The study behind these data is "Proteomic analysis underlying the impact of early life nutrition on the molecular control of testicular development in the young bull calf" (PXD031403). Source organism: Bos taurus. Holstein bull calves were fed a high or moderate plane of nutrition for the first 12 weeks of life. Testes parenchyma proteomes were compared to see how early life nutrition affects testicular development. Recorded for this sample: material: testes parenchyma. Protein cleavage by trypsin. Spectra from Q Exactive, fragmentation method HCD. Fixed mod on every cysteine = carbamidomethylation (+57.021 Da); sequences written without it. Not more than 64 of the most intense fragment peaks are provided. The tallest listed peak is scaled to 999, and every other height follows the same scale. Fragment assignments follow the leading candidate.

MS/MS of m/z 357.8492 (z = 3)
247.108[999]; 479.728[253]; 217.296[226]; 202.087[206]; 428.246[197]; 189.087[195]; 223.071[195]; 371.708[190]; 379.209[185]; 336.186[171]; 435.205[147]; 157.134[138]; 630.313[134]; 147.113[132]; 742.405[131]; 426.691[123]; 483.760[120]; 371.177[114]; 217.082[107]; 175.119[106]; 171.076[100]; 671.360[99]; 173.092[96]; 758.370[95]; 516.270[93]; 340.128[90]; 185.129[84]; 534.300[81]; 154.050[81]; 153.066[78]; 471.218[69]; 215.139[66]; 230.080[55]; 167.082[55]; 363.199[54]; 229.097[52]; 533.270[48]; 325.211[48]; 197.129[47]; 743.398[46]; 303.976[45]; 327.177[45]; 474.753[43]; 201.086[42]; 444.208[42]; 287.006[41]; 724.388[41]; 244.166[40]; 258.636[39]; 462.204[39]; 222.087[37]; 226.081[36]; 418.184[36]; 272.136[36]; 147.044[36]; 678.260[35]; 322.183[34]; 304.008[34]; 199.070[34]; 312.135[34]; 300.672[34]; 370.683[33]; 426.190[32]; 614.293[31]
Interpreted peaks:
175.119 y1 +R
322.183 y2 +F
379.209 y3 +G
516.270 y4 +H
258.636 y4++
630.313 y5 +N
758.370 y6 +Q
444.208 y7++ +E
479.728 y8++ +A
185.129 b2 +LA
371.177 y6-NH3++
435.205 y7-H2O++
471.218 y8-NH3++
157.134 a2
Top candidate: LAEQNHGFR
Probability correct: 0.99
Formula: C46H70N16O14 | Calculated mass: 1070.5257 Da | Precursor error: +0.0 ppm | Source protein: GB1/RHD3-type G domain-containing protein (LOC507055, A0AAF6DMA1) | Order not fixed by the main ion series: none